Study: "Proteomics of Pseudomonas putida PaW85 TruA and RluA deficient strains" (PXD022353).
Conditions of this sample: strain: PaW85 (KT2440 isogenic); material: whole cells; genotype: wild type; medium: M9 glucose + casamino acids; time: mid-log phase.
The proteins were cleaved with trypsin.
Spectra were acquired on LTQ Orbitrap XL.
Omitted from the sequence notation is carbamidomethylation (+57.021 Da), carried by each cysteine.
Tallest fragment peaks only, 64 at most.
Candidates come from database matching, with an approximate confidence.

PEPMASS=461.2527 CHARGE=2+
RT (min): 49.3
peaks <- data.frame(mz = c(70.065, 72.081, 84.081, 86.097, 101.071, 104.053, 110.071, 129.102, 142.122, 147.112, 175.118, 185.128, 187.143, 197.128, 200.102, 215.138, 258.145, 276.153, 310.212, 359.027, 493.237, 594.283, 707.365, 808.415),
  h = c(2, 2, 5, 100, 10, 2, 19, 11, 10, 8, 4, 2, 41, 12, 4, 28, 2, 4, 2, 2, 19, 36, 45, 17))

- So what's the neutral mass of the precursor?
  Applying (m/z − 1.00728) × 2 yields 920.491 Da.

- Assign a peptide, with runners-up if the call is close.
  ITLTSSGSR - 99%

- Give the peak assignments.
  y1 +R = 175.12 | y5 = 493.24 | y6 +T = 594.28 | y7 +L = 707.37 | y8 +T = 808.42 | b2 +IT = 215.14 | b2-H2O = 197.13 | b3-H2O = 310.21 | a2 = 187.14 | imm. L/I = 86.10

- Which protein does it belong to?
  Putative glucose-6-phosphate 1-epimerase (PP_5332, Q88C51), residues 232 to 240.

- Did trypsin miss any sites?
  Zero missed sites.